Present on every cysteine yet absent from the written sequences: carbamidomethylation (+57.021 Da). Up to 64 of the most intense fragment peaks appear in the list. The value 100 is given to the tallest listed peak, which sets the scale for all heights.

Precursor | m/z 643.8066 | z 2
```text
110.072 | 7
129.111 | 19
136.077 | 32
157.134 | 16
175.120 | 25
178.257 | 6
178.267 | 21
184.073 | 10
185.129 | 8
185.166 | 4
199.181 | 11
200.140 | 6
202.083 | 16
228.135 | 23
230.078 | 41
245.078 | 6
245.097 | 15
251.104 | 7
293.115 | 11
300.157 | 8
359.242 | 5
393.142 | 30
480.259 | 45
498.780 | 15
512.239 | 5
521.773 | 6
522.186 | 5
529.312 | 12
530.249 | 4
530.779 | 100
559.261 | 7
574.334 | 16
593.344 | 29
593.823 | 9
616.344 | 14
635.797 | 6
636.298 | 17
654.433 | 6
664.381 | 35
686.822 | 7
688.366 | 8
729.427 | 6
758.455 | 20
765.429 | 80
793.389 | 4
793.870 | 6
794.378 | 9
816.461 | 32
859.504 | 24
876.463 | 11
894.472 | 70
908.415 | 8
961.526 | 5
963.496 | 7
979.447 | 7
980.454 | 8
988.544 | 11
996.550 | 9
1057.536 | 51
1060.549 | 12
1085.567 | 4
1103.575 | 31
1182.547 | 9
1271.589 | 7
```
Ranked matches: {"NDYETAIGTFR": "99%"}
Modified residues: none | Calculated monoisotopic mass: 1285.5939 Da | Matched intensity: 44% | Bond coverage: 7 of 10 | Protein match: tRNA uridine(34) hydroxylase (trhO, Q2K443) | Residues: 141-151 | Organism: Rhizobium etli | Neutral mass: 1285.599 Da | Stretches of unproven order: N1-D2, G8-F10
Marked peaks: {"136.08": "immonium Y", "175.12": "y1", "202.08": "a2", "230.08": "b2", "293.12": "YE internal", "393.14": "b3", "480.26": "y4", "522.19": "b4", "593.34": "y5", "664.38": "y6", "765.43": "y7", "876.46": "y8-H2O", "894.47": "y8", "1057.54": "y9"}
Looks chimeric with: ALDETIASQALR (2+, m/z 644.35): b2 185.13, b3 300.16, y3 359.24, b5 530.25, y5 574.33, y7 758.46, y8 859.50, y9 988.54, y10 1103.58

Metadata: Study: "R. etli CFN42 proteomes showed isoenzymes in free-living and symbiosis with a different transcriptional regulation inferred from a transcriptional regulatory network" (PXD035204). Sample source (organism): Rhizobium etli CFN 42. The sample: strain: CFN42; material: bacteroids from root nodules; setting: symbiosis with Phaseolus vulgaris; time: 18 days post-inoculation. The proteins were cleaved with trypsin. Spectra were acquired by HCD fragmentation; the instrument was LTQ.